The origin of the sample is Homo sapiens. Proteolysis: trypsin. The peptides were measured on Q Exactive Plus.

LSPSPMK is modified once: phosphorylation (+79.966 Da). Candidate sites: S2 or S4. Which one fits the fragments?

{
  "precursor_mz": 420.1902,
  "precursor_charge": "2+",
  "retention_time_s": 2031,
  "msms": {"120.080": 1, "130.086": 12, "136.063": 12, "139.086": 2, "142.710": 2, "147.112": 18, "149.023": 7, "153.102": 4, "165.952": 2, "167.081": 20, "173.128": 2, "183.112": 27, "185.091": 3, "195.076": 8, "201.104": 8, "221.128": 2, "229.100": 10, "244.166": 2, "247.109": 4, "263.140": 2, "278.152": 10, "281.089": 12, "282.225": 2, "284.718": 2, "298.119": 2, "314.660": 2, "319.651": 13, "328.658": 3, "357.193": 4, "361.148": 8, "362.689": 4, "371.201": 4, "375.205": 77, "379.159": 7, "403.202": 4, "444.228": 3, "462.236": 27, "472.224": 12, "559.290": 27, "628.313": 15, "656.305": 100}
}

S2 bears the modification, and the peptide is LS[Phospho]PSPMK. The signal assigned to b2 at 281.089, y4 at 462.236 and y5 at 559.290 is compatible with S2 and not with S4.

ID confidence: 0.99
Annotated peaks:
  130.086 y1-NH3
  147.112 y1
  167.081 internal PS-H2O
  183.112 b2-H3PO4
  185.091 internal PS
  201.104 internal PM-CO
  229.100 internal PM
  278.152 y2
  281.089 b2
  314.660 y6-H3PO4²⁺
  357.193 y3-H2O
  371.201 precursor-H3PO4²⁺
  375.205 y3
  444.228 y4-H2O
  462.236 y4
  559.290 y5
  628.313 y6-H3PO4